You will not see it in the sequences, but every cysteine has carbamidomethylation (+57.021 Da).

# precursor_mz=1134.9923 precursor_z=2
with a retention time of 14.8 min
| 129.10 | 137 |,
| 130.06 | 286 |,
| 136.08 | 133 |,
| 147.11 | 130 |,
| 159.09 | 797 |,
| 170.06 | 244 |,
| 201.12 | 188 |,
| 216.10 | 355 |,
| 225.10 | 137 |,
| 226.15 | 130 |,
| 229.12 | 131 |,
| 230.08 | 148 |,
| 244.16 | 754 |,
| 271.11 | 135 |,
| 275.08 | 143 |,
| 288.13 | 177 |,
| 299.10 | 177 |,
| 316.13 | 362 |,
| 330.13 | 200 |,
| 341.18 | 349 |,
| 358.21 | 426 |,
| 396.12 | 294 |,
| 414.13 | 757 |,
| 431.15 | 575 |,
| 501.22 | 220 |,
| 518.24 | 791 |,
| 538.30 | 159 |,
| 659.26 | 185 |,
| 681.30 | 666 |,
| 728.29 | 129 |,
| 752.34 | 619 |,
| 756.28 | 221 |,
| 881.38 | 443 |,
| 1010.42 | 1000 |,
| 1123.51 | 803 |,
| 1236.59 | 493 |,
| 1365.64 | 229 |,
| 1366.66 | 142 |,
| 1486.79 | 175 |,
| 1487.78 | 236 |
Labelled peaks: 147.11 = y(1); 244.16 = y(2); 358.21 = y(3); 518.24 = y(4); 681.30 = y(5); 752.34 = y(6); 881.38 = y(7); 1010.42 = y(8); 1123.51 = y(9); 1236.59 = y(10); 1365.64 = y(11); 316.13 = b(2); 431.15 = b(3); 659.26 = b(5); 129.10 = y(1)-H2O; 226.15 = y(2)-H2O; 341.18 = y(3)-NH3; 501.22 = y(4)-NH3; 756.28 = b(6)-NH3; 288.13 = a(2); 201.12 = internal DL-CO; 229.12 = internal DL; 230.08 = internal DN; 275.08 = internal CN; 330.13 = internal EEA; 136.08 = Imm-Y; 159.09 = Imm-W
Putative IDs:
1. WEDLDNMELIEEAYCNPK (confidence 0.99)
Modifications: only the fixed ones
Molecular formula: C98H145N23O35S2
Measured neutral mass: 2267.970 Da
Residues whose order the peaks leave open: W1-E2, L4-D5, N6-M7

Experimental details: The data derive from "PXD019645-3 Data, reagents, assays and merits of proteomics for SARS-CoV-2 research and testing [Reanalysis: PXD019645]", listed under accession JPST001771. For digestion, trypsin was used. Mass spectrometer: Orbitrap Fusion Lumos.